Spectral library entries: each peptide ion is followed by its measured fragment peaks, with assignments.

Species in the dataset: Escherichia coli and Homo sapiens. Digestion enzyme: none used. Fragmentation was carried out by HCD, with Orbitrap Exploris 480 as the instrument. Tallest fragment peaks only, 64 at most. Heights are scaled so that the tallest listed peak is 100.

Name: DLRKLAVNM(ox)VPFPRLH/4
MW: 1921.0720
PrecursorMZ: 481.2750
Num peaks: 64
110.071 14 immonium H
120.081 16 immonium F
129.102 12
130.065 4
136.076 13
143.118 6
156.077 13 y1+
159.092 4
165.054 7
182.082 9
187.144 7
198.087 3
201.123 10 a2+
217.133 12
219.115 5
261.661 5 y4++
262.086 14 internal NM(ox)
297.158 3
299.706 5
304.697 6 b5-H2O++
327.244 4
335.225 8
349.227 3 b6++
353.198 7 b9+++
355.557 11
361.154 7 internal VNM(ox)
383.722 13 y6++
384.760 16
398.757 5 b7++
425.261 4 y3+
433.262 5 y7++
439.258 4
447.265 13 b8-NH3++
455.777 14 b8++
465.278 9 precursor-CH4SO++++
465.527 10 precursor-CH4SO++++ isotope
483.302 4
483.797 3
487.228 4
488.783 8
497.296 22
498.287 6
505.290 6 y4-NH3+
513.315 7 b4+
520.782 5 b9-NH3++
521.295 3
522.315 72 y4+
529.295 17 b9++
546.833 7
551.345 4
564.832 10
578.829 11 b10++
600.344 6
605.858 4
619.855 4
626.404 4 b5+
629.377 8
629.862 3
669.379 12 y5+
697.434 9 b6+
749.409 4 b13++
766.436 100 y6+
796.499 4 b7+
865.507 6 y7+
Estimated confidence: 0.99

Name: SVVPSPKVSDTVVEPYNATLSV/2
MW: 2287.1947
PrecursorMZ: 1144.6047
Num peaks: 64
110.071 8
129.102 8
136.076 7 immonium Y
159.113 18 a2+
167.020 6
187.108 35 b2+
187.142 7
201.124 8
205.118 12 y2+
215.139 6
226.155 6
233.129 13
261.123 13
268.165 6 b3-H2O+
269.125 13
286.176 17 b3+
347.171 6
375.166 40 internal PYN
382.209 8
410.241 5 internal PSPK
446.203 31 internal PYNA
469.255 6
512.213 11
529.241 41
547.252 18 internal PYNAT
557.235 10
575.245 8
642.328 18
643.321 10
655.334 6
658.281 10
660.337 12 internal PYNATL
727.401 9
729.360 6
730.348 6
747.369 7
757.368 6
792.900 8
794.484 10 b8+
812.416 8
826.468 12
834.420 7
846.435 6 y8-H2O+
847.427 7 y8-NH3+
864.446 32 y8+
893.471 6
911.483 21
935.484 19 b18++
955.510 24
993.501 10
996.534 9 b10+
1010.551 31
1097.585 8 b11+
1109.620 6
1113.581 20
1114.068 11
1121.584 7
1139.594 55
1196.654 26 b12+
1238.664 11
1295.722 40 b13+
1406.755 6 b14-H2O+
1424.767 100 b14+
1684.887 6 b16+
Estimated confidence: 0.99

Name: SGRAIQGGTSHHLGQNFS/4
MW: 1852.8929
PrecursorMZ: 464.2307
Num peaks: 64
110.071 21 immonium H
120.081 100 immonium F
129.102 22
136.076 12
186.088 4 internal QG
221.128 11
229.148 33
237.136 6
240.011 4
251.152 4 internal HL
251.660 5
253.120 4 y2+
256.238 7
283.999 14
365.194 9
370.206 4
372.199 6 b4+
420.080 12
421.076 6
436.224 4
437.241 4
438.213 4
444.729 13
445.238 5
453.906 5 b14+++
454.727 5
455.234 5
457.293 5
459.581 6
460.257 5
483.235 5
485.284 19 b5+
487.253 10
487.589 11
496.592 11 b15+++
502.313 4
504.157 7
519.594 12
525.273 6
528.926 6
534.601 9 b16+++
534.933 10 b16+++ isotope
550.276 4
576.335 5
581.303 6
586.793 4
593.263 4
595.298 15 b12++
613.343 4 b6+
651.837 7 b13++
671.354 4
672.333 3
677.344 6
678.336 7
680.346 20 b14++
688.867 4
726.384 4
730.373 7
730.888 4
735.882 4
744.378 18 b15++
792.889 4 b16-NH3++
801.400 11 b16++
1052.523 8 b11+
Estimated confidence: 0.99